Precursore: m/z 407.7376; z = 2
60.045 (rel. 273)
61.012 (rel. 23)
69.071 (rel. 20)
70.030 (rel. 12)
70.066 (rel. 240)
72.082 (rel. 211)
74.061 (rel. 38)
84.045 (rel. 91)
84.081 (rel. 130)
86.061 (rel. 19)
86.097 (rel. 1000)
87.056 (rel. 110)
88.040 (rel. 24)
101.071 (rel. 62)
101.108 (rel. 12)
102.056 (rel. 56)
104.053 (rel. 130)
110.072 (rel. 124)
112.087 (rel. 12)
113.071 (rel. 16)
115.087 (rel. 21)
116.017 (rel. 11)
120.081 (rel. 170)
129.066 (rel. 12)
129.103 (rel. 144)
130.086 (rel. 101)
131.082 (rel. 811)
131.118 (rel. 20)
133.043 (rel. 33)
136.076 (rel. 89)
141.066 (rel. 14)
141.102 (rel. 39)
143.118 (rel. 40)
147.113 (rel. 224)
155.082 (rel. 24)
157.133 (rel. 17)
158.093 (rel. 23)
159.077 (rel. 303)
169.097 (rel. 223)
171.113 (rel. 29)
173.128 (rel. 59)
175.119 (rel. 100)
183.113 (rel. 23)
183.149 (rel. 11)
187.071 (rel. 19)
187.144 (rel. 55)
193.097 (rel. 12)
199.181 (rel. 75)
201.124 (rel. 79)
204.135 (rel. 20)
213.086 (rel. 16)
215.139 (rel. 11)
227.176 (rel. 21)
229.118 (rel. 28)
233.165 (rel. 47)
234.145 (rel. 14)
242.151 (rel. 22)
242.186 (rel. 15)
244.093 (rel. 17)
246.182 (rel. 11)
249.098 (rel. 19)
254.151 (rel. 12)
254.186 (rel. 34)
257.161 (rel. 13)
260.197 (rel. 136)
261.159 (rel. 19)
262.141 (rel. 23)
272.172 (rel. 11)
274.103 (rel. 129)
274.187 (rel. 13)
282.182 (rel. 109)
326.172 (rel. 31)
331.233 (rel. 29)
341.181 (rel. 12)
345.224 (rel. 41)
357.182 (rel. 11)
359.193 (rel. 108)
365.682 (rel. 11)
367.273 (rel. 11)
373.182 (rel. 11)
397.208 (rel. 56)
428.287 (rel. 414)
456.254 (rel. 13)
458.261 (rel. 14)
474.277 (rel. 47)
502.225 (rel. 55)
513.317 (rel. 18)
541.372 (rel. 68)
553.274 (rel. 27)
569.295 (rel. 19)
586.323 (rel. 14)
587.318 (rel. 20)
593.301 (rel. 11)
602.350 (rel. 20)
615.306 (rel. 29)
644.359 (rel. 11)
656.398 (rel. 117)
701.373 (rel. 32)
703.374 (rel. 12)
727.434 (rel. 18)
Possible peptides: {"SADIPAIK": "99%"}
Modifications: none | Chemical formula: C36H63N9O12 | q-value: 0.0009 | Residues whose order the peaks leave open: none
Matched peaks:
147.113,y1
260.197,y2
331.233,y3
428.287,y4
541.372,y5
656.398,y6
727.434,y7
159.077,b2
274.103,b3
129.103,y1-H2O
130.086,y1-NH3
242.186,y2-H2O
141.066,b2-H2O
60.045,a1
131.082,a2
141.102,internal PA-CO
169.097,internal PA
187.071,internal AD
201.124,internal DI-CO
229.118,internal DI
282.182,internal IPA
326.172,internal DIP
397.208,internal ADIP
70.066,immonium P
84.081,immonium K-NH3
86.097,immonium L/I
88.040,immonium D
101.108,immonium K

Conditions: Enzyme used for proteolysis: trypsin. Fragmentation by HCD.